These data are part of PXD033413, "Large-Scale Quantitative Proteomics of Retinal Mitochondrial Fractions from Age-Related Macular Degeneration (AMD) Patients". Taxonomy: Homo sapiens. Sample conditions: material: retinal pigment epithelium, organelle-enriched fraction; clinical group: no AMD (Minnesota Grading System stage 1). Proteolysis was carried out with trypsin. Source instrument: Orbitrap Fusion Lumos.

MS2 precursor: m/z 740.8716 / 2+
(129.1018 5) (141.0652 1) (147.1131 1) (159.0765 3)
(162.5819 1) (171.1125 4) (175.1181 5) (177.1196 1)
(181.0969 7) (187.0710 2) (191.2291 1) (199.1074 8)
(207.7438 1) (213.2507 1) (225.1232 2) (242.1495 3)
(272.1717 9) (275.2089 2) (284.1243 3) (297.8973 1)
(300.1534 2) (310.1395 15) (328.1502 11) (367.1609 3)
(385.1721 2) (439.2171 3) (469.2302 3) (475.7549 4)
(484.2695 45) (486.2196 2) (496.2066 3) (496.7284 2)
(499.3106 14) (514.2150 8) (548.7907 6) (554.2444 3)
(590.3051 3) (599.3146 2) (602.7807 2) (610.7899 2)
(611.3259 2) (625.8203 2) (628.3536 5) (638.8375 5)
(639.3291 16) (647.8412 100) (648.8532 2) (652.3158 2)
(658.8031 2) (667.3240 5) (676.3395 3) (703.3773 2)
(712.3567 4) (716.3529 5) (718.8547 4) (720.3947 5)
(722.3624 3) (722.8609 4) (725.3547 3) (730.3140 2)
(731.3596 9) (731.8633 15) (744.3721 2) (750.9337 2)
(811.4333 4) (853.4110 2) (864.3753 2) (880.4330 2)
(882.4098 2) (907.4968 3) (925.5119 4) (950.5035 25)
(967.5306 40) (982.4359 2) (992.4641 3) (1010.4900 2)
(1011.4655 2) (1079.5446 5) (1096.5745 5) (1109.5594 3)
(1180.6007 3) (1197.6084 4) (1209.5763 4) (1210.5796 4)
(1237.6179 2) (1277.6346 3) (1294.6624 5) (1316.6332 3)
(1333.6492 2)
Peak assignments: 175.12 -> y1 +R, 272.17 -> y2 +P, 499.31 -> y4 +AR, 628.35 -> y5 +E, 967.53 -> y8 +PEI, 484.27 -> y8++, 1096.57 -> y9 +E, 548.79 -> y9++, 599.31 -> y10++ +T, 647.84 -> y11++ +P, 712.36 -> y12++ +E, 187.07 -> b2 +GE, 284.12 -> b3 +P, 385.17 -> b4 +T, 514.22 -> b5 +E, 982.44 -> b9, 1209.58 -> b11 +AR, 611.33 -> y5-NH3, 950.50 -> y8-NH3, 475.75 -> y8-NH3++, 1079.54 -> y9-NH3, 1180.60 -> y10-NH3, 590.31 -> y10-H2O++, 638.84 -> y11-H2O++, 639.33 -> y11-NH3++, 367.16 -> b4-H2O, 496.21 -> b5-H2O, 159.08 -> a2, 486.22 -> a5, 731.86 -> precursor-H2O++, 171.11 -> internal PT-CO, 181.10 -> internal PT-H2O, 199.11 -> internal PT, 310.14 -> internal EPT-H2O, 328.15 -> internal EPT, 469.23 -> internal EPEI, 554.24 -> internal PTEPE, 1210.58 -> b11 13C
Top hit: GEPTEPEIEARPR
Estimated confidence: secure, 99%
Modified residues: none | Elemental formula: C62H101N19O23 | Monoisotopic mass: 1479.7318 Da | Error: -2.1 ppm | Backbone bonds with an ion: 9 of 12 | From protein: Monocarboxylate transporter 3 (SLC16A8, O95907) | Location: 486-498 | Species: Homo sapiens | Neutral mass: 1479.729 Da